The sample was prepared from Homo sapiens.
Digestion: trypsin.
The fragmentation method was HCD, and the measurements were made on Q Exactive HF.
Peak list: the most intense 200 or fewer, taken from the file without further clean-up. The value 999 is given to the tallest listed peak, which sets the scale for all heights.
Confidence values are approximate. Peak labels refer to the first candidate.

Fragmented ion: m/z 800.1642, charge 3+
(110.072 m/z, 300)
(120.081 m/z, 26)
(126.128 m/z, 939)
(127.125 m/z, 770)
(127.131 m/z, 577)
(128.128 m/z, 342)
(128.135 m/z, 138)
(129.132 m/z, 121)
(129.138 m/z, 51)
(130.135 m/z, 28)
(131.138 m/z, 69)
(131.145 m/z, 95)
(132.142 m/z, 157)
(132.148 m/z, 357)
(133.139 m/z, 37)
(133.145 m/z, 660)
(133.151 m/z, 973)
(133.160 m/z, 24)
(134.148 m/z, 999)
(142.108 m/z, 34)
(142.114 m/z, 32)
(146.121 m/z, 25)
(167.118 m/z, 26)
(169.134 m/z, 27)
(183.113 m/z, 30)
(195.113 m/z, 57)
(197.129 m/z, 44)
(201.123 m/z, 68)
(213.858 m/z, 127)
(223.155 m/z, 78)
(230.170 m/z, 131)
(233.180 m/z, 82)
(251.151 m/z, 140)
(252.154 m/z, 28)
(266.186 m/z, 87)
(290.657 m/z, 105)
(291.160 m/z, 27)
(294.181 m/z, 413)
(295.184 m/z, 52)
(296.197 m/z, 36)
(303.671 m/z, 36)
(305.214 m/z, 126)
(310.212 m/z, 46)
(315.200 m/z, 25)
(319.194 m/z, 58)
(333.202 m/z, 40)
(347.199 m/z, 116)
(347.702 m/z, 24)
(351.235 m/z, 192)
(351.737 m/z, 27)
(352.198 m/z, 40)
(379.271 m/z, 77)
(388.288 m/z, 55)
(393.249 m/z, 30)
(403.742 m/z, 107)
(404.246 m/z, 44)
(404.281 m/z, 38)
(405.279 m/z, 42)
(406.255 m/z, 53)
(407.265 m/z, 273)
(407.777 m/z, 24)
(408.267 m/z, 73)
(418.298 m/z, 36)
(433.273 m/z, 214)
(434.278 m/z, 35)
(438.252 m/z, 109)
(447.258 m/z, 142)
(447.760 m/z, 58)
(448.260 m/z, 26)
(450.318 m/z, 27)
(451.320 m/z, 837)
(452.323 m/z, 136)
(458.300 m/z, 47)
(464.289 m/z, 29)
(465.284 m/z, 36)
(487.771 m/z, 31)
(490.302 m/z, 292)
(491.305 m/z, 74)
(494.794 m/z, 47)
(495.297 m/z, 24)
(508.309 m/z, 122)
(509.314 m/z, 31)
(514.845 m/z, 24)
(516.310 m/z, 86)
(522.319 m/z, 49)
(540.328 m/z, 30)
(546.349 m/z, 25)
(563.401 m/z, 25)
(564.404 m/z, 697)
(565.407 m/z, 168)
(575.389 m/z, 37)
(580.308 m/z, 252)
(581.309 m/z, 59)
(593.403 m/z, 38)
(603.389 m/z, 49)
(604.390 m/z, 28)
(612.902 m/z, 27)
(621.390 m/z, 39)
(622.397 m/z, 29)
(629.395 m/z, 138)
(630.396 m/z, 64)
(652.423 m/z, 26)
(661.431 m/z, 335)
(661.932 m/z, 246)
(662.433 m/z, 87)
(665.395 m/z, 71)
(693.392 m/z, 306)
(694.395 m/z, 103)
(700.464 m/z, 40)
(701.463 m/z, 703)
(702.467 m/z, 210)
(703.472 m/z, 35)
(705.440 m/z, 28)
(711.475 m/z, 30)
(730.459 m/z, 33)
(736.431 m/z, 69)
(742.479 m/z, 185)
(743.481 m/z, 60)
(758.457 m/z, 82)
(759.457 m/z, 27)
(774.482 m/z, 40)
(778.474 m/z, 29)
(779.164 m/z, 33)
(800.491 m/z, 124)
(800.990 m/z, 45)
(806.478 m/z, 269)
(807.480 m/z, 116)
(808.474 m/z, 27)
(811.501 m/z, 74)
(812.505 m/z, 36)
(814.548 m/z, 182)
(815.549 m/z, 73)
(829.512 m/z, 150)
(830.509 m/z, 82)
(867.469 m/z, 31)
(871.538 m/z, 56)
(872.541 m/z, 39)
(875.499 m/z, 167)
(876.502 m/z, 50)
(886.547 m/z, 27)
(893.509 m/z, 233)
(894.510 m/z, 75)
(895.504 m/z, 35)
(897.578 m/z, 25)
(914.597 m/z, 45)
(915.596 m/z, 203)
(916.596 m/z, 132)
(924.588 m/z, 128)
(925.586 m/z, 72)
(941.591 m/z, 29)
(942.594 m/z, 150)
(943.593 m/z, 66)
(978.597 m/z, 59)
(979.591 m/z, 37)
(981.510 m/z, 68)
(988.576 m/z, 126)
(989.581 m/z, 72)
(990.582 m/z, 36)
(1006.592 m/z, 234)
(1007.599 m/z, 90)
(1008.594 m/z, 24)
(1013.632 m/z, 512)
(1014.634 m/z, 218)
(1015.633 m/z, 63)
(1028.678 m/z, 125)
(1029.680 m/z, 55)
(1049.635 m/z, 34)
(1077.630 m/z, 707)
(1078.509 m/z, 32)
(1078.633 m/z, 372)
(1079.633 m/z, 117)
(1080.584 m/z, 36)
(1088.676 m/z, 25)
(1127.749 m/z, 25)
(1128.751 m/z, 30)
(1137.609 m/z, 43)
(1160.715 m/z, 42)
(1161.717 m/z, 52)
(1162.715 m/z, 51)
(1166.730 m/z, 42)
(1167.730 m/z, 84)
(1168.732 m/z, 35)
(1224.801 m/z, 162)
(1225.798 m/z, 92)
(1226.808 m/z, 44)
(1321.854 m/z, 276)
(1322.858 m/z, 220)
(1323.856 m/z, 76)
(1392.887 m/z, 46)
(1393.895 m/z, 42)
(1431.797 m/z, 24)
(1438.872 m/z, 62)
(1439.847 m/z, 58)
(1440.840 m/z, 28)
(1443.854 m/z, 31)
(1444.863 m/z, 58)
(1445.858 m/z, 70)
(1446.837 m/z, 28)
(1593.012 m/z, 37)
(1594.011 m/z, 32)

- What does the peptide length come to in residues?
  It has 16 residues.

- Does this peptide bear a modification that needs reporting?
  Yes. Reportable: a TMTpro tag on the N-terminus, oxidation on M2 and a TMTpro tag on K16.

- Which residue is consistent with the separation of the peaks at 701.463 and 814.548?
  The gap amounts to 113.085; the matching residue is leucine or isoleucine (L/I) at residue mass 113.084.

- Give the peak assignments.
  451.320 y1; 564.404 y2; 701.463 y3; 351.235 y3 2+; 814.548 y4; 407.777 y4 2+; 915.596 y5; 458.300 y5 2+; 1028.678 y6; 514.845 y6 2+; 1127.749 y7; 1224.801 y8; 612.902 y8 2+; 1321.854 y9; 661.431 y9 2+; 1392.887 y10; 1593.012 y12; 433.273 b1; 580.308 b2; 693.392 b3; 806.478 b4; 893.509 b5; 1006.592 b6; 1077.630 b7; 897.578 y5-H2O; 652.423 y9-H2O 2+; 516.310 b2-CH4SO; 629.395 b3-CH4SO; 742.479 b4-CH4SO; 829.512 b5-CH4SO; 875.499 b5-H2O; 942.594 b6-CH4SO; 988.576 b6-H2O; 1013.632 b7-CH4SO; 405.279 a1; 665.395 a3; 978.597 a6; 1049.635 a7; 167.118 int. PP-CO; 169.134 int. PV-CO; 183.113 int. IS-H2O; 195.113 int. PP; 197.129 int. PV; 201.123 int. IS; 223.155 int. LH-CO; 251.151 int. LH; 294.181 int. PPV; 310.212 int. PVL; 352.198 int. TLH; 407.265 int. PPVL; 465.284 int. LTLH; 110.072 Imm-H; 305.214 intact tag; 126.128 reporter; 127.125 reporter; 127.131 reporter; 128.128 reporter; 128.135 reporter; 129.132 reporter; 129.138 reporter; 130.135 reporter; 131.138 reporter; 131.145 reporter; 132.142 reporter; 132.148 reporter; 133.139 reporter; 133.145 reporter; 133.151 reporter; 134.148 reporter; 252.154 int. LH 13C; 295.184 int. PPV 13C; 351.737 y3 2+ 13C; 408.267 int. PPVL 13C; 434.278 b1 13C; 452.323 y1 13C; 565.407 y2 13C; 581.309 b2 13C; 630.396 b3-CH4SO 13C; 661.932 y9 2+ 13C; 662.433 y9 2+ 13C2; 694.395 b3 13C; 702.467 y3 13C; 703.472 y3 13C2; 743.481 b4-CH4SO 13C; 807.480 b4 13C; 815.549 y4 13C; 830.509 b5-CH4SO 13C; 876.502 b5-H2O 13C; 894.510 b5 13C; 916.596 y5 13C; 943.593 b6-CH4SO 13C; 989.581 b6-H2O 13C; 990.582 b6-H2O 13C2; 1007.599 b6 13C; 1014.634 b7-CH4SO 13C; 1015.633 b7-CH4SO 13C2; 1029.680 y6 13C; 1078.633 b7 13C; 1079.633 b7 13C2; 1128.751 y7 13C; 1225.798 y8 13C; 1226.808 y8 13C2; 1322.858 y9 13C; 1323.856 y9 13C2; 1393.895 y10 13C; 1594.011 y12 13C

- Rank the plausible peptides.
  [TMTpro]-QM[Oxidation]LISLAPPVLTLHLK[TMTpro] [high]